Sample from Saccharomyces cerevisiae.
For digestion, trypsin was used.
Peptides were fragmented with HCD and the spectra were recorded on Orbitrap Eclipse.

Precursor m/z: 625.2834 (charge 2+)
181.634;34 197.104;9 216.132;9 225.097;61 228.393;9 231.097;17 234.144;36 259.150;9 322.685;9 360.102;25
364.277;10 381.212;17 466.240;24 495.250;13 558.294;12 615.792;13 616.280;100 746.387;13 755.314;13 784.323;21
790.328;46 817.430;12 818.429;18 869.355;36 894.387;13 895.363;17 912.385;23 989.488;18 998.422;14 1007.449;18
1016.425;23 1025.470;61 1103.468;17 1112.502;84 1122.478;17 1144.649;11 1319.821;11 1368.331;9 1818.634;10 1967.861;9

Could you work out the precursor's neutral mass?
Evaluating 2 × (m/z − 1.00728) gives 1248.552 Da.

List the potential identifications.
HSLQC(cam)ENFSK [99%]

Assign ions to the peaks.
{"197.104": "a2", "216.132": "y2-H2O", "225.097": "b2", "234.144": "y2", "381.212": "y3", "466.240": "b4", "495.250": "y4", "616.280": "parent-H2O(2+)", "755.314": "b6", "784.323": "y6", "869.355": "b7", "894.387": "y7-H2O", "895.363": "y7-NH3", "912.385": "y7", "998.422": "b8-H2O", "1007.449": "y8-H2O", "1016.425": "b8", "1025.470": "y8", "1103.468": "b9", "1112.502": "y9"}

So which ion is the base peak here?
m/z 616.280 is identified as parent-H2O(2+), representing the whole peptide after loss of water.